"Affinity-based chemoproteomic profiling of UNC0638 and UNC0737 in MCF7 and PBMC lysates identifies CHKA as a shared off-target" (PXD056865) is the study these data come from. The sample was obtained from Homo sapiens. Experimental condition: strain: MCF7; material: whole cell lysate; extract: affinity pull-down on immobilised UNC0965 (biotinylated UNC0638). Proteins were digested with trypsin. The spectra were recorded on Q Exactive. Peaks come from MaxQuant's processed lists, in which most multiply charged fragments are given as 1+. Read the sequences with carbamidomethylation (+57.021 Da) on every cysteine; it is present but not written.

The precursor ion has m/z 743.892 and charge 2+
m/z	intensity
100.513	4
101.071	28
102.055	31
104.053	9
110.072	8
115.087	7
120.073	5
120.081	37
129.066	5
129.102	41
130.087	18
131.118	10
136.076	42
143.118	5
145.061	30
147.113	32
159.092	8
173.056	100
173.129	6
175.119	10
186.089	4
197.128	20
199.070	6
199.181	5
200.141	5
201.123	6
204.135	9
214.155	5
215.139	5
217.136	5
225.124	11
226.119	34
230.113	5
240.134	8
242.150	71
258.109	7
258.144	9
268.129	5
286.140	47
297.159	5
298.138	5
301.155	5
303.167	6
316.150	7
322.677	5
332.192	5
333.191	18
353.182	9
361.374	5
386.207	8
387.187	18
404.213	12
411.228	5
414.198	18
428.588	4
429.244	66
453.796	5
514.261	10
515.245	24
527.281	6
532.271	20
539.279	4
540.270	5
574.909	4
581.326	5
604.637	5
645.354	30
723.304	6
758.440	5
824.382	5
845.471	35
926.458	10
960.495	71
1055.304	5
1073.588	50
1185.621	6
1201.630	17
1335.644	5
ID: [Carbamyl]-ELQIDSLLQQEK [fairly high, 90%]
Theoretical neutral mass: 1485.7675 Da
Explained intensity: 63%
Bond coverage: 10 of 11
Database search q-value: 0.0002
From protein: Hyaluronan mediated motility receptor (HMMR, O75330)
Location: 339-350
Species: Homo sapiens
Neutral mass: 1485.769 Da
Peak annotations: Imm-Q at 101.07; Imm-E at 102.06; y1-H2O at 129.10; y1-NH3 at 130.09; a1 at 145.06; y1 at 147.11; b1 at 173.06; internal SL-CO at 173.13; internal SL at 201.12; internal LQ-CO at 214.16; internal QE-CO at 230.11; internal LQ at 242.15; internal QE at 258.11; a2 at 258.14; b2-H2O at 268.13; b2 at 286.14; internal IDS-H2O at 298.14; internal IDS at 316.15; a3 at 386.21; y3-NH3 at 387.19; y3 at 404.21; b3 at 414.20; y4-H2O at 514.26; y4-NH3 at 515.25; b4 at 527.28; y4 at 532.27; y5 at 645.35; y6 at 758.44; y7 at 845.47; y8 at 960.50; y9 at 1073.59; y10 at 1201.63